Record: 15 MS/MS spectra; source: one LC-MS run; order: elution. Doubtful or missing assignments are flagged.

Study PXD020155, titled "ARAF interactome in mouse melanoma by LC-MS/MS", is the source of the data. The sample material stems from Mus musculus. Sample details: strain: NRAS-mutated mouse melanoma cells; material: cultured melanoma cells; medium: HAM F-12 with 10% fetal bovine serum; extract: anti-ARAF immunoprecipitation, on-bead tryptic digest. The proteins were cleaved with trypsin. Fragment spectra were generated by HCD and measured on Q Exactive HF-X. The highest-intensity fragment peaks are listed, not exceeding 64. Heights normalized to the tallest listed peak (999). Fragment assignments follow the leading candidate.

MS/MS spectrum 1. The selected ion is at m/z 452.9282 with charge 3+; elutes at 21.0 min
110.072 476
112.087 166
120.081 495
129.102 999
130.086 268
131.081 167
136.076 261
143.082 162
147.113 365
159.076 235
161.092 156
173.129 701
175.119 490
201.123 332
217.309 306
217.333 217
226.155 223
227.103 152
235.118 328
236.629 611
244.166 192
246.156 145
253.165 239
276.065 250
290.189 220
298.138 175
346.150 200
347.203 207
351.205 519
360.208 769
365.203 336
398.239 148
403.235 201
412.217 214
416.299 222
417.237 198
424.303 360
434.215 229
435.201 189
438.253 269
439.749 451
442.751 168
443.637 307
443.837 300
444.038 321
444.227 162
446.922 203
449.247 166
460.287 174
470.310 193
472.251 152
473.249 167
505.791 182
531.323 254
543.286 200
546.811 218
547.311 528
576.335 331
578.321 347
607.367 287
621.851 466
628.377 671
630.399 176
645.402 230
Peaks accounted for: 175.119: y1 +R; 347.203: y3 +AT; 460.287: y4 +L; 531.323: y5 +A; 628.377: y6 +P; 365.203: b6 2+; 449.247: b8 2+ +PA; 505.791: b9 2+ +L; 576.335: y10-NH3 2+; 161.092: a2; 446.922: precursor-H2O 3+; 112.087: imm(R-NH3)
Rank 1: STVRREPALATR (prob. 90%)
Modified residues: none
Monoisotopic mass: 1355.7633 Da
Order not fixed by the main ion series: S1-E6, A10-T11

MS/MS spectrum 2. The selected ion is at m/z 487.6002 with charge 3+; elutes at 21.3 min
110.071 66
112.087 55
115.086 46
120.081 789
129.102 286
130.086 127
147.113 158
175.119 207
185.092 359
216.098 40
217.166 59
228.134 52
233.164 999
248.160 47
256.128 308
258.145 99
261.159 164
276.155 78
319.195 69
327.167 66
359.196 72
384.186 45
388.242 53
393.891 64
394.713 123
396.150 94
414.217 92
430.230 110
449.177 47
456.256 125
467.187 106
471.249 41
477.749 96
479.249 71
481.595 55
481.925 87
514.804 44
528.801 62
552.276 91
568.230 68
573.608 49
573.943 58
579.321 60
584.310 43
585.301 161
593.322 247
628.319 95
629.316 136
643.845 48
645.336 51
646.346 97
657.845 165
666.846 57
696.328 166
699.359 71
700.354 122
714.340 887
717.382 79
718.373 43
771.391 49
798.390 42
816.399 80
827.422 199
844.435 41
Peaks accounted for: 147.113: y1 +K; 276.155: y2 +E; 528.801: b8 2+; 593.322: b9 2+ +E; 657.845: b10 2+ +E; 129.102: y1-H2O; 130.086: y1-NH3; 258.145: y2-H2O; 579.321: y9-H2O 2+; 700.354: b5-H2O; 481.595: precursor-H2O 3+; 481.925: precursor-NH3 3+; 112.087: imm(R-NH3); 120.081: imm(F)
Rank 1: ERRFEKPLEEK (prob. 90%)
Modified residues: none
Monoisotopic mass: 1459.7783 Da
Order not fixed by the main ion series: E1-L8

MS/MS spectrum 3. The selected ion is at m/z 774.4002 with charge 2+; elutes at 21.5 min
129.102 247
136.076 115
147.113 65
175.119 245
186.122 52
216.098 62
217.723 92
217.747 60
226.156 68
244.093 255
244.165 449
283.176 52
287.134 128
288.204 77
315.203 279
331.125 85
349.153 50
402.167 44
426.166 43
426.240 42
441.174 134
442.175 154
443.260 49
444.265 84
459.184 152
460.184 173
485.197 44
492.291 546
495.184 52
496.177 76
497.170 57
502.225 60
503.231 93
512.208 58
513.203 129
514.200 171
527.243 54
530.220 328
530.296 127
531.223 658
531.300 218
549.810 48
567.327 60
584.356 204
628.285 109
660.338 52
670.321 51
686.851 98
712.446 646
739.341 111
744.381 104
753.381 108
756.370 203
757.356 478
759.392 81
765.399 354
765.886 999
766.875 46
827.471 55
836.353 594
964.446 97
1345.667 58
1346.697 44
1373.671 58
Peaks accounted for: 175.119: y1 +R; 288.204: y2 +I; 584.356: y5 +PAQ; 712.446: y6 +K; 827.471: y7 +D; 492.291: y8 2+ +R; 549.810: y9 2+ +D; 836.353: b7; 964.446: b8 +K; 1373.671: b12; 567.327: y5-NH3; 686.851: y11-NH3 2+; 765.399: precursor-H2O 2+; 765.886: precursor-NH3 2+; 136.076: imm(Y)
Rank 1: SAYQDRDKPAQIR (prob. 98%)
Modified residues: none
Monoisotopic mass: 1546.7852 Da
Order not fixed by the main ion series: S1-Q4, P9-Q11

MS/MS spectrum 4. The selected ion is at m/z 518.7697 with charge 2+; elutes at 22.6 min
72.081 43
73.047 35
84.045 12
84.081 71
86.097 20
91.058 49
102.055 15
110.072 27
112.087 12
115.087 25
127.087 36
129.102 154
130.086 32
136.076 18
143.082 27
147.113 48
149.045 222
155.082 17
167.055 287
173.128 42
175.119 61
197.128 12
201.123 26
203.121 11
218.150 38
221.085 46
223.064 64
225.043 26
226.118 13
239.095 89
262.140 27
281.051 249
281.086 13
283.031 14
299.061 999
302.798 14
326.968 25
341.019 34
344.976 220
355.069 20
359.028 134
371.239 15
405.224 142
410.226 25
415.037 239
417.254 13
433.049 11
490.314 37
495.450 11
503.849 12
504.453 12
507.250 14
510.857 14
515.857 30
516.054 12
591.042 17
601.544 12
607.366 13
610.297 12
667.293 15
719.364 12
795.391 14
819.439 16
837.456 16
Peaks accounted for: 147.113: y1 +K; 262.140: y2 +D; 667.293: y5 +EFE; 795.391: y6 +K; 143.082: b2 +AA; 129.102: y1-H2O; 130.086: y1-NH3; 115.087: a2; 72.081: imm(V); 84.045: imm(E-H2O); 84.081: imm(K-NH3); 102.055: imm(E)
Rank 1: AAVKEFEDK (prob. 90%)
Modified residues: none
Monoisotopic mass: 1035.5237 Da
Order not fixed by the main ion series: E5-E7

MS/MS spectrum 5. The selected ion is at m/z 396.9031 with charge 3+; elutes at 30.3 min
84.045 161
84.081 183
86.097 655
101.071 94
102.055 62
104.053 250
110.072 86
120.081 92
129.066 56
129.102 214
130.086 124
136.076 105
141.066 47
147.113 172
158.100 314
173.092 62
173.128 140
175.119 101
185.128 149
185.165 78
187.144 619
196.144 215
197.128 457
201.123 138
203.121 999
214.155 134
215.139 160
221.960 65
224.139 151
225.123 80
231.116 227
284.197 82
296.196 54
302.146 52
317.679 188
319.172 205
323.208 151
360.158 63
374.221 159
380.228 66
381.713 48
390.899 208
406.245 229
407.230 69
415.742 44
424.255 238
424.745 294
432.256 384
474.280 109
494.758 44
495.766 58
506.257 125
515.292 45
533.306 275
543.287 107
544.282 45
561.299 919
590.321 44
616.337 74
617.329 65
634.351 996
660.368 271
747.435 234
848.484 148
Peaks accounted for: 147.113: y1 +K; 432.256: y3 +RE; 533.306: y4 +T; 634.351: y5 +T; 317.679: y5 2+; 747.435: y6 +I; 374.221: y6 2+; 848.484: y7 +T; 424.745: y7 2+; 474.280: y8 2+ +V; 129.102: y1-H2O; 130.086: y1-NH3; 515.292: y4-H2O; 616.337: y5-H2O; 617.329: y5-NH3; 415.742: y7-H2O 2+; 224.139: b2-H2O; 225.123: b2-NH3; 323.208: b3-H2O; 424.255: b4-H2O; 101.071: a1; 214.155: a2; 390.899: precursor-H2O 3+; 173.128: internal VT-CO; 187.144: internal TI-CO; 197.128: internal TI-H2O; 201.123: internal VT; 215.139: internal TI; 84.045: imm(E-H2O); 84.081: imm(K-NH3); 86.097: imm(L/I); 102.055: imm(E)
Rank 1: QLVTITTREK (prob. 99%)
Modified residues: none
Monoisotopic mass: 1187.6874 Da
Order not fixed by the main ion series: Q1-L2, R8-E9
Probable co-eluting peptide: MVEIGSR (2+), giving 175.119: y1; 231.116: b2; 319.172: y3; 360.158: b3; 561.299: y5; 660.368: y6

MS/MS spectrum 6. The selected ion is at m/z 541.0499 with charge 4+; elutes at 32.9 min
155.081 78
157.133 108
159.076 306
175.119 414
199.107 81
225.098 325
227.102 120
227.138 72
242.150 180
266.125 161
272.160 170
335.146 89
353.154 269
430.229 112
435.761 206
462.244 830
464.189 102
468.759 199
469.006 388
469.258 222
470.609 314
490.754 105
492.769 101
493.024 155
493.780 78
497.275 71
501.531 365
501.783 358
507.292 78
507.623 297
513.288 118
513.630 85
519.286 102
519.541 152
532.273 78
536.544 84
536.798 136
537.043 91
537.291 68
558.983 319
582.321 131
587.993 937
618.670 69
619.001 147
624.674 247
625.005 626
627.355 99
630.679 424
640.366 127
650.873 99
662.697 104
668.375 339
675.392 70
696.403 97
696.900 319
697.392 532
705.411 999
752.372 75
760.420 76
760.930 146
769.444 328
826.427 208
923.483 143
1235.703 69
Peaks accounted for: 175.119: y1 +R; 493.780: y9 2+; 705.411: y13 2+; 470.609: y13 3+; 769.444: y14 2+ +Q; 558.983: y15 3+ +H; 587.993: y16 3+ +S; 630.679: y17 3+ +Q; 668.375: y18 3+ +L; 501.531: y18 4+; 159.076: b2 +SA; 272.160: b3 +L; 752.372: b7; 696.403: y13-H2O 2+; 696.900: y13-NH3 2+; 760.930: y14-NH3 2+; 536.544: precursor-H2O 4+; 536.798: precursor-NH3 4+; 225.098: internal SH; 242.150: internal LQ; 266.125: internal HQ; 335.146: internal QSH-H2O; 353.154: internal QSH; 462.244: internal HQPV; 501.783: y18 4+ isotope
Rank 1: SALQSHQPVARPVAMGLSRR (prob. 90%)
Modified residues: none
Monoisotopic mass: 2160.1698 Da
Order not fixed by the main ion series: S1-A2, P8-R11, P12-R19
Probable co-eluting peptide: TGPEGPLGPEK (2+), giving 430.229: y4; 640.366: y6; 697.392: y7; 826.427: y8; 923.483: y9

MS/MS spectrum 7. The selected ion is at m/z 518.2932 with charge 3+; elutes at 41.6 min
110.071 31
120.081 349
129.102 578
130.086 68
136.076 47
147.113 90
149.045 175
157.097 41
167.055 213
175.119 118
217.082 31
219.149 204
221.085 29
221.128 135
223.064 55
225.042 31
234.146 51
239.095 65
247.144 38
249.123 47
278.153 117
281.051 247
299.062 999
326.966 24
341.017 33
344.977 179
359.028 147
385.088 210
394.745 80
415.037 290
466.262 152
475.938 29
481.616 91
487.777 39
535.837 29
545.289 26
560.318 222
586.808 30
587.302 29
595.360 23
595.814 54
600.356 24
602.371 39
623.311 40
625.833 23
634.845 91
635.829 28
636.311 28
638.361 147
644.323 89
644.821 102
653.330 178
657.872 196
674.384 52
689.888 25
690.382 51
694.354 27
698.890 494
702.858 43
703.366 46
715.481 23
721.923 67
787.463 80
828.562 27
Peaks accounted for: 147.113: y1 +K; 278.153: y2 +M; 698.890: y12 2+; 466.262: y12 3+; 157.097: b2 +GV; 638.361: b12 2+; 130.086: y1-NH3; 689.888: y12-H2O 2+; 690.382: y12-NH3 2+; 129.102: a2; 595.360: internal PVRLE
Rank 1: GVPVRLEVGPRDMK (prob. 90%)
Modified residues: none
Monoisotopic mass: 1551.8555 Da
Order not fixed by the main ion series: G1-V2, P3-D12

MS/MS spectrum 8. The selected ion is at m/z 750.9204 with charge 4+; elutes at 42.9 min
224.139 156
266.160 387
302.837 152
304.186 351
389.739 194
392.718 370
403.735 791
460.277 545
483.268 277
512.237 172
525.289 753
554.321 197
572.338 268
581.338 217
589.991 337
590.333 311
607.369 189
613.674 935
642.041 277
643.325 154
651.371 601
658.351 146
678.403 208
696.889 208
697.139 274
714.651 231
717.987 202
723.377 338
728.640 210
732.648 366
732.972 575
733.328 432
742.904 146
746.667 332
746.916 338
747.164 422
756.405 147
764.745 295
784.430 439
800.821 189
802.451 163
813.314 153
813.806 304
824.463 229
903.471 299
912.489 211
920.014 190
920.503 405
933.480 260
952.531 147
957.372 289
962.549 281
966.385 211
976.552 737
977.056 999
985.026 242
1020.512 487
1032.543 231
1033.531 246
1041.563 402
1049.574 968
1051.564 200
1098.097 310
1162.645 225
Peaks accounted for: 483.268: y4; 824.463: y7 +DLL; 952.531: y8 +Q; 1049.574: y9 +P; 525.289: y9 2+; 1162.645: y10 +L; 920.503: y16 2+; 985.026: y17 2+ +E; 1041.563: y18 2+ +L; 1098.097: y19 2+ +L; 607.369: b5; 304.186: b5 2+; 678.403: b6 +A; 403.735: b7 2+ +Q; 460.277: b8 2+ +L; 581.338: b10 2+ +LE; 589.991: b15 3+; 920.014: b16 2+ +A; 613.674: b16 3+; 976.552: b17 2+ +L; 651.371: b17 3+; 764.745: b20 3+ +PQD; 802.451: b21 3+ +L; 1032.543: y9-NH3; 590.333: b5-NH3; 572.338: b10-H2O 2+; 746.667: precursor-NH3 4+; 746.916: precursor-NH3 4+ isotope; 747.164: precursor-NH3 4+ 2nd isotope; 977.056: b17 2+ isotope
Rank 1: RIVTHAQLLEQHRGQALPQDLLHQAK (prob. 99%)
Modified residues: none
Monoisotopic mass: 2999.6530 Da
Order not fixed by the main ion series: R1-H5, Q11-Q15, H23-K26

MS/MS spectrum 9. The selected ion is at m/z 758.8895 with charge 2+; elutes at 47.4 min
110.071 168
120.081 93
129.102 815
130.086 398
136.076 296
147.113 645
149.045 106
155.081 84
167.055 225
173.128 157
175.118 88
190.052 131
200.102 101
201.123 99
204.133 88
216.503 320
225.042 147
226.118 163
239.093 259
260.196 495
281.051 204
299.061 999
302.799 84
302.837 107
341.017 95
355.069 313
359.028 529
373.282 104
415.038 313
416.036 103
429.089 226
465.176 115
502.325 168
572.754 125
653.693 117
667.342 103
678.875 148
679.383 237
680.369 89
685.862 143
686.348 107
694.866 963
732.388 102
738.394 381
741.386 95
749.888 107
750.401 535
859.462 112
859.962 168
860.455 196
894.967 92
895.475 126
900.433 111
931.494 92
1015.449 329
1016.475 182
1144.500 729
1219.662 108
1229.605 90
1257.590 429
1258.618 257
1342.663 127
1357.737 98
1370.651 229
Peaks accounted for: 147.113: y1 +K; 260.196: y2 +L; 373.282: y3 +I; 502.325: y4 +E; 900.433: b8; 1015.449: b9 +D; 1144.500: b10 +E; 572.754: b10 2+; 1257.590: b11 +I; 1370.651: b12 +L; 129.102: y1-H2O; 130.086: y1-NH3; 749.888: precursor-H2O 2+
Rank 1: GGVWRNTEDEILK (prob. 90%)
Modified residues: none
Monoisotopic mass: 1515.7682 Da
Order not fixed by the main ion series: G1-E8

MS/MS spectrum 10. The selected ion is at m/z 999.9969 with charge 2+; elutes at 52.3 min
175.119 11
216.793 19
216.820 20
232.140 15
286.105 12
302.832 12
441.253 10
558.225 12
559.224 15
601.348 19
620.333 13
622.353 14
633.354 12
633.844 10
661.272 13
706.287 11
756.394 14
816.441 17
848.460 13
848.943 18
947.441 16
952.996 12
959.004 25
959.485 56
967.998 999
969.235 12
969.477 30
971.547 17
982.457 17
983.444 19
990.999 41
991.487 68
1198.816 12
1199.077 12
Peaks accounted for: 175.119: y1 +R; 232.140: y2 +G; 622.353: y5 +PHR; 633.354: y11 2+; 601.348: y11-CH4SO 2+; 286.105: b3-H2O; 967.998: precursor-CH4SO 2+; 990.999: precursor-H2O 2+; 991.487: precursor-NH3 2+
Rank 1: SSEMGIENVILGM(+15.99)PHRGR (prob. 40%); alternatively SSEM(+15.99)GIENVILGMPHRGR (prob. 15%)

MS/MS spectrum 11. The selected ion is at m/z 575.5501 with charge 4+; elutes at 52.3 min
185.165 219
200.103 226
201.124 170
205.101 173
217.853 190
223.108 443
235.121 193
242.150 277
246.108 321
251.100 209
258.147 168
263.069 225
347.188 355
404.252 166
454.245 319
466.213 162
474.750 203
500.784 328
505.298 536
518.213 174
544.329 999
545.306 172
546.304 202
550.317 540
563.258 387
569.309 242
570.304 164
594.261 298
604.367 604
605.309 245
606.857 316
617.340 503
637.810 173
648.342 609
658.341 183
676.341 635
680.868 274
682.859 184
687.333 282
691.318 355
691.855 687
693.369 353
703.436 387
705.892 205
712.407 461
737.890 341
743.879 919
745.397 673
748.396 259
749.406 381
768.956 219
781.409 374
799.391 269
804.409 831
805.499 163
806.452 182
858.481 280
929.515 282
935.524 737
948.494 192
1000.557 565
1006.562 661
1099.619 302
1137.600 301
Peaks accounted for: 404.252: y3 +KEK; 505.298: y4 +T; 604.367: y5 +V; 703.436: y6 +V; 935.524: y8 +MT; 1006.562: y9 +A; 1137.600: y10 +M; 569.309: y10 2+; 648.342: y12 2+ +GT; 691.855: y13 2+ +S; 748.396: y14 2+ +L; 605.309: b6; 676.341: b7 +A; 258.147: y2-H2O; 246.108: internal SGT; 563.258: internal PHAGEA
Rank 1: LPHAGEAQLSGTMAMTVVTKEK (prob. 99%)
Modified residues: none
Monoisotopic mass: 2298.1712 Da
Order not fixed by the main ion series: L1-E6, G11-T12, M15-T16, K20-K22
Probable co-eluting peptide: YSDM(+15.99)IVAAIQAEKNR (3+), giving 546.304: y4; 617.340: y5; 745.397: y6; 858.481: y7; 929.515: y8; 1000.557: y9; 1099.619: y10

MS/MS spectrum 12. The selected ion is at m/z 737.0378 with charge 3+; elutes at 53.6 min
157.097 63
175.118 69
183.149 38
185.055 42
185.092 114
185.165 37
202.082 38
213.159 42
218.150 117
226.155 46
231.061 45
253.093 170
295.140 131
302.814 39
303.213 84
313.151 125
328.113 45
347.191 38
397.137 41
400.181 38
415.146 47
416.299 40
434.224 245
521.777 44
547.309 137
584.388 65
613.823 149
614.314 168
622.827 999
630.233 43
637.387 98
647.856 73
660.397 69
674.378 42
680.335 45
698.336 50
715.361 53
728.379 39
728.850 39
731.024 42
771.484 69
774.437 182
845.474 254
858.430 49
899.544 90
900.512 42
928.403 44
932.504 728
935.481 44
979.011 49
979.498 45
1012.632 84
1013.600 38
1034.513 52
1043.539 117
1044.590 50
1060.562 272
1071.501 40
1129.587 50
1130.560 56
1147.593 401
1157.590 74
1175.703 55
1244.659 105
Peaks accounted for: 175.118: y1 +R; 303.213: y2 +K; 416.299: y3 +L; 771.484: y6 +NQL; 899.544: y7 +Q; 1012.632: y8 +L; 1175.703: y9 +Y; 935.481: y16 2+; 979.011: y17 2+ +S; 253.093: b2 +DH; 731.024: precursor-H2O 3+
Rank 1: DHSASFSNSTYLQNQLLKR (prob. 90%)
Modified residues: none
Monoisotopic mass: 2208.0923 Da
Order not fixed by the main ion series: D1-H2, A4-T10, N14-L16

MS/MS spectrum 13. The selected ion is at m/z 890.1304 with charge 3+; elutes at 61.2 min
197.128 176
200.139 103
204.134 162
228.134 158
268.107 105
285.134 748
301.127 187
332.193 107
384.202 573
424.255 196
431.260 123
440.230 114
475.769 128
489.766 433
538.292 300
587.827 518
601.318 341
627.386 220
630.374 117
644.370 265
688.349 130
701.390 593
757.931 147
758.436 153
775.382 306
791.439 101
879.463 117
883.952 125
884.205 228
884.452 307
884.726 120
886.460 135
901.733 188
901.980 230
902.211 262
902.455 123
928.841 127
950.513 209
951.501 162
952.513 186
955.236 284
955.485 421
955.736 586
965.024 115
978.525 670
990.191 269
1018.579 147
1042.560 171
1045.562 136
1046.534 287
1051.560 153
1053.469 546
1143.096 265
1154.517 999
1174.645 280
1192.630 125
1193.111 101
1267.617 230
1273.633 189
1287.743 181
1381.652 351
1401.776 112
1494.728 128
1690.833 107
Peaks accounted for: 601.318: y5; 688.349: y6 +S; 775.382: y7 +S; 1053.469: y9 +YD; 1154.517: y10 +T; 1381.652: y12 +NI; 1494.728: y13 +I; 1143.096: y20 2+; 1192.630: y21 2+ +V; 285.134: b2 +FH; 384.202: b3 +V; 879.463: b7; 440.230: b7 2+; 978.525: b8 +V; 489.766: b8 2+; 538.292: b9 2+ +P; 1174.645: b10 +V; 587.827: b10 2+; 644.370: b11 2+ +I; 1401.776: b12 +N; 701.390: b12 2+; 757.931: b13 2+ +I; 886.460: y16-H2O 2+; 884.452: precursor-NH3 3+; 197.128: internal VP; 200.139: internal IN-CO; 228.134: internal IN; 424.255: internal PVIN; 758.436: b13 2+ isotope
Rank 1: FHVPRQNVPVINITYDSSPEEVK (prob. 99%)
Modified residues: none
Monoisotopic mass: 2667.3657 Da
Order not fixed by the main ion series: F1-H2, P4-N7, Y15-D16, P19-K23

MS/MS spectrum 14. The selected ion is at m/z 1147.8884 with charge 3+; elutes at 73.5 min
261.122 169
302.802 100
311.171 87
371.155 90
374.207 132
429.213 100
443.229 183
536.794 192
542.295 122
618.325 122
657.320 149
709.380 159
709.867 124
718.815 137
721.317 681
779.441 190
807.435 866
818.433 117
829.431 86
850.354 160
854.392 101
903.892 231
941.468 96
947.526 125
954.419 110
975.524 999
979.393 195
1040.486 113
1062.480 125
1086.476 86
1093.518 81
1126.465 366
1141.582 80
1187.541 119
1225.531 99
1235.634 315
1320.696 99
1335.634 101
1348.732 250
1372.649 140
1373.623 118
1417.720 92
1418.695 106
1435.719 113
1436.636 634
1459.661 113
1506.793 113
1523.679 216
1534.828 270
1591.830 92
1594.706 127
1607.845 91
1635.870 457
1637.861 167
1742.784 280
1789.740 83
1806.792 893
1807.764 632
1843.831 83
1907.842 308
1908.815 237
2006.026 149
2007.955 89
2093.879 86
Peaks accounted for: 721.317: y6; 850.354: y7 +E; 979.393: y8 +E; 1126.465: y9 +F; 1225.531: y10 +V; 1436.636: y12 +PN; 718.815: y12 2+; 1523.679: y13 +S; 1594.706: y14 +A; 1806.792: y16 +PD; 903.892: y16 2+; 1907.842: y17 +T; 954.419: y17 2+; 311.171: b5 2+; 807.435: b7 +SV; 975.524: b9 +PA; 536.794: b10 2+ +P; 1235.634: b11 +Y; 618.325: b11 2+; 1348.732: b12 +I; 1534.828: b14 +SV; 1635.870: b15 +T; 818.433: b15 2+; 2006.026: b19; 657.320: y6-CH4SO; 1459.661: y13-CH4SO; 1742.784: y16-CH4SO; 1789.740: y16-NH3; 1843.831: y17-CH4SO; 1417.720: b13-H2O; 709.380: b13-H2O 2+; 709.867: b13-NH3 2+; 779.441: a7; 947.526: a9; 261.122: internal PY; 371.155: internal PDAS; 374.207: internal PYI; 429.213: internal PAPY; 542.295: internal PAPYI
Rank 1: YLRSTSVPAPYISVTPDASPNVFEEPESNM(+15.99)K (prob. 99%)
Modified residues: oxidation on M30
Monoisotopic mass: 3440.6446 Da
Order not fixed by the main ion series: Y1-T5, S6-V7, P8-A9, S13-V14, P16-D17, P20-N21, P26-K31

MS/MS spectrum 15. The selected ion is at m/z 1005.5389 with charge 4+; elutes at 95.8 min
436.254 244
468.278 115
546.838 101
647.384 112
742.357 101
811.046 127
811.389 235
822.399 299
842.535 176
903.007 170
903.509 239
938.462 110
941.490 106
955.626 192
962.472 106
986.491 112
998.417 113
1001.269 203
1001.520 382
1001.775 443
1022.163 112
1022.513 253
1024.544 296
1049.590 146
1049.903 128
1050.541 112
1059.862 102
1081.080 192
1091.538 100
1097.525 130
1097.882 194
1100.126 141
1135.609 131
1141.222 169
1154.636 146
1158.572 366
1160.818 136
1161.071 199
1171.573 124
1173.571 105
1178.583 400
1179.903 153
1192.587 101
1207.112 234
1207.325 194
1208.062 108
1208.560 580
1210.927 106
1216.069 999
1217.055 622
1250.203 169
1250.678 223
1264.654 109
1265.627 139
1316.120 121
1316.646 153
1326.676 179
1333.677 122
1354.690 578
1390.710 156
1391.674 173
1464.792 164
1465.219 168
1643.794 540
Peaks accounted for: 842.535: y7; 955.626: y8 +L; 546.838: y9 2+ +H; 647.384: b12 2+; 903.007: b17 2+; 1024.544: b19 2+ +NE; 1081.080: b20 2+ +L; 1154.636: b21 2+ +F; 1390.710: b25 2+; 1022.163: b27 3+ +FH; 1059.862: b28 3+ +L; 1178.583: b31 3+ +LEN; 1326.676: y22-NH3 2+; 1354.690: y23-H2O 2+; 1049.590: b10-H2O; 1001.269: precursor-NH3 4+; 903.509: b17 2+ isotope; 1001.520: precursor-NH3 4+ isotope; 1001.775: precursor-NH3 4+ 2nd isotope
Rank 1: GQRVVISNGRIIGPLEDNELFNQDDFHLLENIILK (prob. 90%)
Modified residues: none
Monoisotopic mass: 4018.1276 Da
Order not fixed by the main ion series: G1-I12, G13-D17, N18-E19, N22-D25, L29-N31, I32-K35